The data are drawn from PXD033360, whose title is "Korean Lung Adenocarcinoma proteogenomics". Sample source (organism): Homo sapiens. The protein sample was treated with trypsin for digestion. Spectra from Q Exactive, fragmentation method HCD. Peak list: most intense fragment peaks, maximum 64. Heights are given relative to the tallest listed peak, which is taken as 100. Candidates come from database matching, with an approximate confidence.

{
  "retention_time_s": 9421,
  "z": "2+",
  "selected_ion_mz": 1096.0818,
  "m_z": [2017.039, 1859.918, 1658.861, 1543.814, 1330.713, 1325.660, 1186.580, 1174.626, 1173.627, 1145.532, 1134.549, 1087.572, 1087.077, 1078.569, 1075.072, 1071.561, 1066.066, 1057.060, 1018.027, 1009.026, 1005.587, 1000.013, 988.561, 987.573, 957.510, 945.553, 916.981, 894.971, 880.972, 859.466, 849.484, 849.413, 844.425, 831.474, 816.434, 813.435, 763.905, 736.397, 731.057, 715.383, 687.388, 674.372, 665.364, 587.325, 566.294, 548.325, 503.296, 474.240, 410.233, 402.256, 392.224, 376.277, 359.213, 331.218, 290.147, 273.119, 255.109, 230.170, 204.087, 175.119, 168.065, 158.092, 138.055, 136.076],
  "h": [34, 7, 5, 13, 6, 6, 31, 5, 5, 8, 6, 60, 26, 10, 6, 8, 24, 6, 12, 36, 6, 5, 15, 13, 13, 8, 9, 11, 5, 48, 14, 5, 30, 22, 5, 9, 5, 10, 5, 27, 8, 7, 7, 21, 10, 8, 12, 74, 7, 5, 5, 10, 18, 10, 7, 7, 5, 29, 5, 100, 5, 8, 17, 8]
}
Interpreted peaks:
ion	m/z
Y immonium	136.076
y1-NH3	158.092
y1	175.119
intact tag	230.170
y2-NH3	273.119
y2	290.147
a1	331.218
b1	359.213
b2	474.240
y8^2	503.296
y4	566.294
b3	587.325
y5	665.364
y11^2	674.372
a4	687.388
b4	715.383
y6	736.397
b11^2	763.905
b12^2	813.435
a5	816.434
y7-H2O	831.474
b5	844.425
y7	849.484
y14^2	859.466
b13^2	894.971
y15^2	916.981
b6	957.510
y8-H2O	987.573
y8-NH3	988.561
b15-H2O^2	1000.013
y8	1005.587
b15^2	1009.026
b7	1071.561
precursor-H2O^2	1087.077
precursor-NH3^2	1087.572
b8	1186.580
b9-NH3	1325.660
y11-NH3	1330.713
b15	2017.039
Top hit: [TMT6plex]-EDLQELNDRLAVYIDR, 99%
Mods: a TMT 6/10/11-plex tag on the N-terminus
Chemical formula: C92[13C]4H156N25[15N]O32
Calculated monoisotopic mass: 2190.1484 Da
Precursor mass error: +0.3 ppm
Explained intensity: 80%
Cleavages seen: 15 of 15
Protein: Prelamin-A/C (LMNA, P02545)
Residues: 33-48
Protein's organism: Homo sapiens
Order not shown by the fragments: none